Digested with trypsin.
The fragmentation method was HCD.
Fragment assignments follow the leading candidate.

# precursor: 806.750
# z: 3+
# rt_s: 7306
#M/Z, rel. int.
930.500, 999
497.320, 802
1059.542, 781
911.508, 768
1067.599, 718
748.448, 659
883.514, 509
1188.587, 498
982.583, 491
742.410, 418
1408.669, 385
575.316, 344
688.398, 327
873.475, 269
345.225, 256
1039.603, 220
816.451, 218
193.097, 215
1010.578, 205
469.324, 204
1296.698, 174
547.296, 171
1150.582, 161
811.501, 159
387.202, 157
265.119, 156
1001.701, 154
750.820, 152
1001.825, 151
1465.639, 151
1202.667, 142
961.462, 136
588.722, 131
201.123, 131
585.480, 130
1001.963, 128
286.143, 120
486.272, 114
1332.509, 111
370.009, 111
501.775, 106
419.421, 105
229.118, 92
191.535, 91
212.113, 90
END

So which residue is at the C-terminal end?
That is arginine (R).

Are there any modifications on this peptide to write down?
Negative.

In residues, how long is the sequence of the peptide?
Residues: 23.

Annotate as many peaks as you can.
345.225 [y3 +AVR]; 575.316 [y5 +TE]; 688.398 [y6 +L]; 816.451 [y7 +Q]; 873.475 [y8 +G]; 930.500 [y9 +G]; 1059.542 [y10 +E]; 1188.587 [y11 +E]; 1408.669 [y13 +GY]; 961.462 [y18++]; 497.320 [b5]; 748.448 [b8 +PPG]; 911.508 [b9 +Y]; 1010.578 [b10 +V]; 1067.599 [b11 +G]; 469.324 [a5]; 883.514 [a9]; 982.583 [a10]; 1039.603 [a11]

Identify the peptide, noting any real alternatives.
RLVGAPPGYVGYEEGGQLTEAVR
Confidence: 0.99

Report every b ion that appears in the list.
b5, b8, b9, b10 and b11.

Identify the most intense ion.
It is y9 at m/z 930.500: the last 9 residues (GGQLTEAVR), charge 1+.